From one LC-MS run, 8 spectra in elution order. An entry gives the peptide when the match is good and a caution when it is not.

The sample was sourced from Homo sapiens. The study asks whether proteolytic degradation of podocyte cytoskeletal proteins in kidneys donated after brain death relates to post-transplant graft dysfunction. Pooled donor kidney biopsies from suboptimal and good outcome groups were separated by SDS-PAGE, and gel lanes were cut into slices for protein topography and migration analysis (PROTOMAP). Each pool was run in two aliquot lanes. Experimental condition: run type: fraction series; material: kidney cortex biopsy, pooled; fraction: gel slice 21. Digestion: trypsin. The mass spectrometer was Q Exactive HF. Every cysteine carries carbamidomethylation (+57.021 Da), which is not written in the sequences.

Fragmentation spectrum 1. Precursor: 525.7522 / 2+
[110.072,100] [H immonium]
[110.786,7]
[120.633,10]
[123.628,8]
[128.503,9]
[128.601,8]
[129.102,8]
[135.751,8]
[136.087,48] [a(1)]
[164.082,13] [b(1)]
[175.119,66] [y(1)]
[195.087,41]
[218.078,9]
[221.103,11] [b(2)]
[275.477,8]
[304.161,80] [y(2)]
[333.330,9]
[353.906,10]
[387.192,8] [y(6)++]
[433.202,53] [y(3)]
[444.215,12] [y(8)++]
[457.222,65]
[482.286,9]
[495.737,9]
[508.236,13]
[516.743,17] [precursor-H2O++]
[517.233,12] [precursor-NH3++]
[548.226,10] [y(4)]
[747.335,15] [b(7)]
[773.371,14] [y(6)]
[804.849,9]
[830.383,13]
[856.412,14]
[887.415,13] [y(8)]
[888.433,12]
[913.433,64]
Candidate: (+26)-HGGPKDEER
Match confidence: long shot

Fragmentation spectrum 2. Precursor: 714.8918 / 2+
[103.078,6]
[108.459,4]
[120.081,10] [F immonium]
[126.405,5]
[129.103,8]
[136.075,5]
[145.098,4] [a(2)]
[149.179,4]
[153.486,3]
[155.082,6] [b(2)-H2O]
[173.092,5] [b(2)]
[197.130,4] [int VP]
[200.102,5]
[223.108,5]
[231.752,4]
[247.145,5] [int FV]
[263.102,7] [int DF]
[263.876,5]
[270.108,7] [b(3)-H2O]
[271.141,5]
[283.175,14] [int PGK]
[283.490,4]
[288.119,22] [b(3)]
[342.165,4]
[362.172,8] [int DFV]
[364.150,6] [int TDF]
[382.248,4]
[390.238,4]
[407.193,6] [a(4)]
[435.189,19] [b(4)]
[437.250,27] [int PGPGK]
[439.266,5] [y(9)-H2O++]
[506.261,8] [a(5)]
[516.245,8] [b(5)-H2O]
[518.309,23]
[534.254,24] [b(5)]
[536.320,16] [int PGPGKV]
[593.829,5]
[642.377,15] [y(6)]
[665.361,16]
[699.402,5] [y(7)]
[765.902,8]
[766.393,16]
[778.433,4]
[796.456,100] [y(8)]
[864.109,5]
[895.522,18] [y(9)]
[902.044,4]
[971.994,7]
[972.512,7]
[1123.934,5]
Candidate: ATDFVVPGPGKVEI
Match confidence: near certain
Cleavages seen: 7 of 13

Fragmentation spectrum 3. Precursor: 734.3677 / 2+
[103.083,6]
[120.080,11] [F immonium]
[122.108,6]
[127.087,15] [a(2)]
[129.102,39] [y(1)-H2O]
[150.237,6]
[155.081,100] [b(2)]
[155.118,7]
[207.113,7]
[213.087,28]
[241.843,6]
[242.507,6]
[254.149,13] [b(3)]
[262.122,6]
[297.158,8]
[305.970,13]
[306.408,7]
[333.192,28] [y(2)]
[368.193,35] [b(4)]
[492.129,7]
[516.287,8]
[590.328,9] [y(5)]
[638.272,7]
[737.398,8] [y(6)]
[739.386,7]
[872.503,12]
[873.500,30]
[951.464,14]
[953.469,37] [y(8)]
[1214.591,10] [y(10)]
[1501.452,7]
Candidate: (+26)-AGVNFSEFTGVWK
Match confidence: very likely
Cleavages seen: 7 of 12

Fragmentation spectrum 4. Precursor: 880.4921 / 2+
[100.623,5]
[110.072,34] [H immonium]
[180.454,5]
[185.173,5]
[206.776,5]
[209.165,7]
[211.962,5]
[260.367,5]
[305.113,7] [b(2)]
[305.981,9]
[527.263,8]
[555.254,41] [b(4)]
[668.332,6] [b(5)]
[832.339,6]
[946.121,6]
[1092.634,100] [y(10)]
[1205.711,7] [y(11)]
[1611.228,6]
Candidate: (+26)-DYLHLPPEIVPATLR
Match confidence: long shot

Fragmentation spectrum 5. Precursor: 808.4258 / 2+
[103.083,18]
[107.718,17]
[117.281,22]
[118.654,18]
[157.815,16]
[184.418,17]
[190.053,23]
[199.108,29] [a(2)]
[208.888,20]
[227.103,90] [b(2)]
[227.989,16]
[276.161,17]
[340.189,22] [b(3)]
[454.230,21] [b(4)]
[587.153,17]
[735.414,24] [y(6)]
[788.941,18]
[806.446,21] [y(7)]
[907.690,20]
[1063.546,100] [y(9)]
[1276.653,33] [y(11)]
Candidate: (+26)-EAINVEQAFQTIAR
Match confidence: toss-up

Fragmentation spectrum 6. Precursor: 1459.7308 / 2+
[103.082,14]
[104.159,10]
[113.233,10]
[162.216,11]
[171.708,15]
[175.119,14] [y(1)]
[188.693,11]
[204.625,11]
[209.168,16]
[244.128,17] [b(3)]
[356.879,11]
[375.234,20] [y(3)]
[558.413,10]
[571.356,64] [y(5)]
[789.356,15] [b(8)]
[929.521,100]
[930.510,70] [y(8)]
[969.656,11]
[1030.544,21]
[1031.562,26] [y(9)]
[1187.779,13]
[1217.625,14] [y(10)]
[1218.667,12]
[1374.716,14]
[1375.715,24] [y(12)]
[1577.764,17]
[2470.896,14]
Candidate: SGVISDTELQQALSNGTWTPFN(deam)PVTVR
Match confidence: likely
Alternative assignments: SGVISDTELQQALSN(deam)GTWTPFNPVTVR - long shot

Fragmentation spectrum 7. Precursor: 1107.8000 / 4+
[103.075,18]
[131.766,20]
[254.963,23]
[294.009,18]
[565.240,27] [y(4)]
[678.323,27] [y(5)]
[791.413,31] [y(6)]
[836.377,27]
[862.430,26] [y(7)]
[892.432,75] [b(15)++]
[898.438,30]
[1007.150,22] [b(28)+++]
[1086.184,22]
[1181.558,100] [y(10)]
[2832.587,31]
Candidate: VICEMKVEEEHTNAIGTLHGGLTATLVDNISTMALLCTER via the M+1 peak
Match confidence: toss-up
Alternative assignments: VICEMKVEEEHTN(deam)AIGTLHGGLTATLVDNISTMALLCTER - long shot

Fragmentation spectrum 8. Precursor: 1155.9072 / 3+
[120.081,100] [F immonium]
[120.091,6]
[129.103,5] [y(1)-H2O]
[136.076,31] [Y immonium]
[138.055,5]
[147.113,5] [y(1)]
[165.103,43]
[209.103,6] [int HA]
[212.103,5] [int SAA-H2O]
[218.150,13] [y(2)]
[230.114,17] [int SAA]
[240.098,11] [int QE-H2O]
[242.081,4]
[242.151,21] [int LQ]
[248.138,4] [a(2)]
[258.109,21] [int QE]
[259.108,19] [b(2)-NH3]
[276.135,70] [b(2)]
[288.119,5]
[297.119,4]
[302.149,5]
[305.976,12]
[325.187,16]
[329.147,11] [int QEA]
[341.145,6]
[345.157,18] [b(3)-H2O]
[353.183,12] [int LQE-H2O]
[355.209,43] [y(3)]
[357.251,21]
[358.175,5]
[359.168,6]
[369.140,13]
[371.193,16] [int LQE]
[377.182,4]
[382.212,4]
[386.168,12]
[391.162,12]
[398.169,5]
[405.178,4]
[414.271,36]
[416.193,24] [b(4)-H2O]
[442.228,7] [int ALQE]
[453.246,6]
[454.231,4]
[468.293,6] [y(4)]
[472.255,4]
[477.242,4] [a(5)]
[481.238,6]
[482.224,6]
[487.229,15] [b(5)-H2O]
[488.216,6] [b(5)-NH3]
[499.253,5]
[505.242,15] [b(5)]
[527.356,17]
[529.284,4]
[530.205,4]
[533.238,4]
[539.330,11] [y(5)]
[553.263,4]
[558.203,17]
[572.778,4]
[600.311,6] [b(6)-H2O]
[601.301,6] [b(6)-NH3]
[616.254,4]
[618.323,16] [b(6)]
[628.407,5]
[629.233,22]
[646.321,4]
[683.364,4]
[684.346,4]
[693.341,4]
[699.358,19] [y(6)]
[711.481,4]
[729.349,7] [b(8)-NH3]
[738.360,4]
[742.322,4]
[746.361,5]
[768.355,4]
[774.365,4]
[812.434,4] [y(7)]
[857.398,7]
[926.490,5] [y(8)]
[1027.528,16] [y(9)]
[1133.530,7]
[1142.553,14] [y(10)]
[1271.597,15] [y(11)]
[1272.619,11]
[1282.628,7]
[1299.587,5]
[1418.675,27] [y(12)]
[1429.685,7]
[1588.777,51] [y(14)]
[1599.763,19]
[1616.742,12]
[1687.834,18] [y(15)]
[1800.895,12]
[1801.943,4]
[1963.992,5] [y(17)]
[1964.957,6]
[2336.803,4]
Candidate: FQSAAIGALQEAS(fo)EAYLVGLFEDTNLCAIHAK
Match confidence: likely